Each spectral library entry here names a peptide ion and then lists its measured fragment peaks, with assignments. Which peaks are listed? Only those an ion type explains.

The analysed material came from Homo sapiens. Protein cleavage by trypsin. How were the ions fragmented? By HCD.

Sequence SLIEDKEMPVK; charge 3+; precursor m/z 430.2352
129.103	10	y_1-H2O
130.087	10	y_1-NH3
147.114	17	y_1
169.134	4	PV-CO internal
173.130	100	a_2
197.130	3	PV internal
201.125	18	b_2
215.140	13	IE-CO internal
243.135	9	IE internal
244.131	3	DK internal
246.183	3	y_2
343.236	21	y_3
357.702	1	y_6-NH3^2+
358.162	1	IED internal
366.211	2	y_6^2+
373.174	1	EDK internal
415.214	1	y_7-NH3^2+
423.726	11	y_7^2+
474.279	8	y_4
479.242	26	y_8-H2O^2+
488.247	10	y_8^2+
504.214	2	DKEM internal
544.790	44	y_9^2+
585.310	3	y_5-H2O
601.332	3	y_10^2+
603.322	7	y_5
731.418	7	y_6
846.443	21	y_7
957.477	3	y_8-H2O
975.488	17	y_8
Certainty: confident